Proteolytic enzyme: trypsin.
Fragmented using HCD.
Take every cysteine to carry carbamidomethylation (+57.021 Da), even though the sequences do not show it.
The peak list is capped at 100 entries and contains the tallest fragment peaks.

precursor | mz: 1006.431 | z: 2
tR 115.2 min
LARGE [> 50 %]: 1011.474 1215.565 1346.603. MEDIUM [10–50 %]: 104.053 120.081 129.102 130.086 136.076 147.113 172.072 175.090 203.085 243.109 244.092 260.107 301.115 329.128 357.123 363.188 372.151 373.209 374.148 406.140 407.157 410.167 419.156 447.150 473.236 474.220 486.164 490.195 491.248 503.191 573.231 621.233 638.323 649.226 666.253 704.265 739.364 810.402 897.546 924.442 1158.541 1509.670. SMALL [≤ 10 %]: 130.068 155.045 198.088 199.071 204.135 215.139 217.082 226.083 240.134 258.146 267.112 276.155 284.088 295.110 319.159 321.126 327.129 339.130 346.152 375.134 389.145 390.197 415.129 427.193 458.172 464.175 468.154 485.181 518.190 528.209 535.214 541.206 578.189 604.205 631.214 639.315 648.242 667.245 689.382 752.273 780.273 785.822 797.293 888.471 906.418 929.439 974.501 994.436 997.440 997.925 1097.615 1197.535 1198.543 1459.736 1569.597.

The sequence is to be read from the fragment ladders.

The precursor at m/z 1006.431 with charge 2+ has a neutral mass of 2010.847 Da.

From a start of water plus a proton (19.018), the y ions read from the C-terminal end:
y1 147.113: +128.095 = K
y2 276.155: +129.042 = E
y3 363.188: +87.033 = S
y4 491.248: +128.060 = Q
y5 638.323: +147.075 = F
y6 739.364: +101.041 = T
y7 810.402: +71.038 = A
y8 924.442: +114.040 = N
y9 1011.474: +87.032 = S
y10 1158.541: +147.067 = F
y11 1215.565: +57.024 = G
y12 1346.603: +131.038 = M
y13 1509.670: +163.067 = Y
Gap from the last y ion to MH+: 502.18 = an unassigned stretch

Reading the b ions from the N-terminus, with a proton (1.007) as the start:
b2 203.085: +202.078 = a gap, perhaps A + M, or D + S, or T + T
b3 260.107: +57.022 = G
b4 374.148: +114.041 = N
b5 503.191: +129.043 = E
b6 666.253: +163.062 = Y
b7 797.293: +131.040 = M

These steps get as far as <gap 202.078>GNEYMGFSNATFQSEK, leaving the gaps open.

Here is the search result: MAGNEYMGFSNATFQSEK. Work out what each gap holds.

202.078: MA, 202.078 by calculation
Whole peptide: calculated 2010.845 Da, measured 2010.847.

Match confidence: almost certain
Assigned peaks: y(1) (147.11), y(2) (276.16), y(3) (363.19), y(4) (491.25), y(5) (638.32), y(6) (739.36), y(7) (810.40), y(8) (924.44), y(9) (1011.47), y(10) (1158.54), y(11) (1215.57), y(12) (1346.60), y(13) (1509.67), b(2) (203.09), b(3) (260.11), b(4) (374.15), b(5) (503.19), b(6) (666.25), b(7) (797.29), y(1)-H2O (129.10), y(1)-NH3 (130.09), y(2)-H2O (258.15), y(4)-H2O (473.24), y(4)-NH3 (474.22), y(9)-NH3 (994.44), y(11)-NH3 (1198.54), b(4)-NH3 (357.12), b(5)-H2O (485.18), b(5)-NH3 (486.16), b(6)-H2O (648.24), b(6)-NH3 (649.23), b(7)-NH3 (780.27), a(2) (175.09), a(4) (346.15), parent-NH3 2+ (997.93), int GN (172.07), int SE-H2O (199.07), int SE (217.08), int NE-H2O (226.08), int AGN (243.11), int NE (244.09), int YM (295.11), int GNE (301.12), int AGNE (372.15), int NEY-H2O (389.15), int NEY (407.16), int GNEY (464.18), imm M (104.05), imm F (120.08), imm Y (136.08)